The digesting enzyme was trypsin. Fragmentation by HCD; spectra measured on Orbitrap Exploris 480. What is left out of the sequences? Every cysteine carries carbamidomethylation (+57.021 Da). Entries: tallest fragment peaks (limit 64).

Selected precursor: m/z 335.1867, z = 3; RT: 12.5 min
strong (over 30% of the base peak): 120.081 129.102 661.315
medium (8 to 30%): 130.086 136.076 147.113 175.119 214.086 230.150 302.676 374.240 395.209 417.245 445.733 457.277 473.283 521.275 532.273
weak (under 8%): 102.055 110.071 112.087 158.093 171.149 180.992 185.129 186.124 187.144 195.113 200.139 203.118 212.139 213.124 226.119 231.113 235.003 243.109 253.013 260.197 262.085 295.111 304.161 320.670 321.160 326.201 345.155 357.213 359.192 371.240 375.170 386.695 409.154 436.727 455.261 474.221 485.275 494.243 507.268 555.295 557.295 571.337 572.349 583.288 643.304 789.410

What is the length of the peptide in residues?
A total of 8 residues.

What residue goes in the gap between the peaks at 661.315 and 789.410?
The separation is 128.095, consistent with lysine (K) at residue mass 128.095.

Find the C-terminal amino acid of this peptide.
Arginine (R)

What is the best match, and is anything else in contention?
ITKEDIER
Posterior probability: 99%

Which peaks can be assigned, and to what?
| m/z | ion |
|---|---|
| 102.055 | E immonium |
| 112.087 | R-NH3 immonium |
| 158.093 | y1-NH3 |
| 175.119 | y1 |
| 187.144 | a2 |
| 304.161 | y2 |
| 359.192 | int. TKE |
| 386.695 | y6-NH3++ |
| 395.209 | y6++ |
| 417.245 | y3 |
| 436.727 | y7-H2O++ |
| 445.733 | y7++ |
| 474.221 | int. TKED |
| 532.273 | y4 |
| 643.304 | y5-H2O |
| 661.315 | y5 |
| 789.410 | y6 |